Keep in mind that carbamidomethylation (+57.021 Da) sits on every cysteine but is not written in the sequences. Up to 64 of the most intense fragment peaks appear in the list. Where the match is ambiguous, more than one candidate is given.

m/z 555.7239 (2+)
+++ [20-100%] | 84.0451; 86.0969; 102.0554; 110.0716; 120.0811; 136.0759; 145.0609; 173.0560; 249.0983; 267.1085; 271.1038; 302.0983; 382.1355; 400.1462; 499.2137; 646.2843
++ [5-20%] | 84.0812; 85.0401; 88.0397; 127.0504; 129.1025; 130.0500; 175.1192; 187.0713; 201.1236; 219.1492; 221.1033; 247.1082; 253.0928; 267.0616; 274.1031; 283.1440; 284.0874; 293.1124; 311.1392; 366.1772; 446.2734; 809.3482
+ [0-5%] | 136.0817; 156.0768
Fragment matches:
imm E-H2O: 84.0451
a1: 88.0397
imm E: 102.0554
imm H: 110.0716
imm F: 120.0811
imm Y: 136.0759
a2: 145.0609
b2: 173.0560
internal GE: 187.0713
internal EH-H2O: 249.0983
y2-H2O: 253.0928
internal EH: 267.1085
y2: 271.1038
a3: 274.1031
internal YF-CO: 283.1440
b3-H2O: 284.0874
internal EY: 293.1124
b3: 302.0983
internal YF: 311.1392
internal VEH: 366.1772
y3-H2O: 382.1355
y3: 400.1462
y4: 499.2137
y5: 646.2843
y6: 809.3482
Match: DGEYFVEHD
Certainty: almost certain
Modified residues: none
Error: +2.8 ppm
Explained intensity: 84%
Bonds covered: 6 of 8
From protein: RCG31930 (Mup4, A0A8I6A4R9)
Position in protein: 96-104
Protein's organism: Rattus norvegicus
Peptide ends: one end was not made by the enzyme

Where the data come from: Organism(s): Rattus norvegicus. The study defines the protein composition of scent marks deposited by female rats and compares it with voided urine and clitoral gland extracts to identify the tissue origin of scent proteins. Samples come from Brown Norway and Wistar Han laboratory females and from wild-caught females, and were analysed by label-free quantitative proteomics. Experimental condition: method: nanoLC-MS/MS, data-dependent acquisition, label-free. The sample was digested using trypsin.